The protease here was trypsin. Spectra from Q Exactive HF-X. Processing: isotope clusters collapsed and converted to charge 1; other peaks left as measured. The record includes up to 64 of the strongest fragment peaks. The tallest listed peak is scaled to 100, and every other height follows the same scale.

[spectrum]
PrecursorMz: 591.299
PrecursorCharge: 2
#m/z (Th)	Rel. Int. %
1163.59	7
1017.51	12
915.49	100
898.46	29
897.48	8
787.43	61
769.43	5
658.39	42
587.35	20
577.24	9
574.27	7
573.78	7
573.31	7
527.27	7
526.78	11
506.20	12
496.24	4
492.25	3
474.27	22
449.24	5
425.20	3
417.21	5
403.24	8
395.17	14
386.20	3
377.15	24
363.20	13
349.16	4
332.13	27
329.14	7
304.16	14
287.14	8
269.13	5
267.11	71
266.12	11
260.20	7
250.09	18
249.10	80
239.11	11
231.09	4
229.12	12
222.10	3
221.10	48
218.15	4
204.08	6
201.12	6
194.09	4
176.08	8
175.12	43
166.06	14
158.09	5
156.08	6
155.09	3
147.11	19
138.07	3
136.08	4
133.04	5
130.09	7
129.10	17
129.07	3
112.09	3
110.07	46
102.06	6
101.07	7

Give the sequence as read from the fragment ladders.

The neutral mass of the precursor (m/z 591.299, 2+) is 1180.583 Da.

In the y series, reading runs from the C-terminus and begins at water plus a proton (19.018):
y1 175.12: +156.10 = R
y2 304.16: +129.04 = E
y4 474.27: +170.11 = a gap, perhaps A + V, or G + L/I
y5 587.35: +113.08 = L/I
y6 658.39: +71.04 = A
y7 787.43: +129.04 = E
y8 915.49: +128.06 = Q
Subtracting the last y ion from MH+: 266.10 = a gap, perhaps E + H

b series from the N-terminal end, starting value H+ (1.007):
b2 267.11: +266.10 = a gap, perhaps E + H
b3 395.17: +128.06 = Q

So far the sequence reads <gap 266.10>QEAL<gap 170.11>ER, with masses in place of the unread parts. L = Leu or Ile.

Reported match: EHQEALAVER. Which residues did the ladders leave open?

266.10 = EH (calculated 266.102)
170.11 = AV (calculated 170.106)
The whole peptide comes to 1180.584 Da, against 1180.583 measured.

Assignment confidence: 99%
Explained peaks:
175.12  y1
304.16  y2
474.27  y4
587.35  y5
658.39  y6
787.43  y7
915.49  y8
526.78  y9++
267.11  b2
395.17  b3
158.09  y1-NH3
287.14  y2-NH3
386.20  y3-NH3
897.48  y8-H2O
898.46  y8-NH3
449.24  y8-H2O++
249.10  b2-H2O
377.15  b3-H2O
506.20  b4-H2O
577.24  b5-H2O
102.06  a1
239.11  a2
201.12  int. VE-CO
229.12  int. VE
266.12  int. HQ
101.07  Imm-Q
110.07  Imm-H
112.09  Imm-R-NH3